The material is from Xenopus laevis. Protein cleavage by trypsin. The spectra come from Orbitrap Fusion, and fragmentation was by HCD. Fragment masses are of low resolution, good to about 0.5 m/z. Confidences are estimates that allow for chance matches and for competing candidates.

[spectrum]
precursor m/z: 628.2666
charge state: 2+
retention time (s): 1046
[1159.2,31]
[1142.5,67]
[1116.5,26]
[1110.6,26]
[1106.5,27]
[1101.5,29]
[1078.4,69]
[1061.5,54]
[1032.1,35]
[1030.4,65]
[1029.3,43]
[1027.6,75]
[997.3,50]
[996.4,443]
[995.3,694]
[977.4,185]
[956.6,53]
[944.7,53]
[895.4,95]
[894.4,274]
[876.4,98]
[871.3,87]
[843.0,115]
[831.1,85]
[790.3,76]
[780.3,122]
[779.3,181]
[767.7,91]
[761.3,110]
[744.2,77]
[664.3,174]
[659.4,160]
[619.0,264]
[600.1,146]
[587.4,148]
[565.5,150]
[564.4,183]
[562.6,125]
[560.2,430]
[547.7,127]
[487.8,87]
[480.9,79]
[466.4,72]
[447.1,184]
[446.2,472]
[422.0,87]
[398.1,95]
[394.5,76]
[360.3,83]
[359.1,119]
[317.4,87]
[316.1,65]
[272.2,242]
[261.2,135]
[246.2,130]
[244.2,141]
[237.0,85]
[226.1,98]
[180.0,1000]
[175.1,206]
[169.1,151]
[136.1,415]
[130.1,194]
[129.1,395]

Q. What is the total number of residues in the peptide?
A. Residue count: 10.

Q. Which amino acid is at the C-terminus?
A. Arginine [R].

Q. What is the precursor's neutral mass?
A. Applying (m/z − 1.00728) × 2 yields 1254.519 Da.

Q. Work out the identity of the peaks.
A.
* 175.1 = y1
* 272.2 = y2
* 359.1 = y3
* 446.2 = y4
* 664.3 = y5
* 779.3 = y6
* 894.4 = y7
* 995.3 = y8
* 1142.5 = y9
* 261.2 = b2
* 761.3 = y6-H2O
* 876.4 = y7-H2O
* 977.4 = y8-H2O
* 447.1 = y4 isotope
* 895.4 = y7 isotope
* 996.4 = y8 isotope

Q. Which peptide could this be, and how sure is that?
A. LM[+15.9949]TDDW[+31.9898]SSPR
Probability: 90%
Competing matches: none found

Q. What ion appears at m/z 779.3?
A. The peak at m/z 779.3 is assigned to y6, which represents the last 6 residues (DWSSPR), charge 1+.

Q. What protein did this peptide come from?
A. Zona pellucida sperm-binding protein 3 (zp3.S, Q91728), residues 203 to 212; it is shared, with other genes numbering 1.

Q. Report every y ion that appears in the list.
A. y1, y2, y3, y4, y5, y6, y7, y8 and y9.

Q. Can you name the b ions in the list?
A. b2.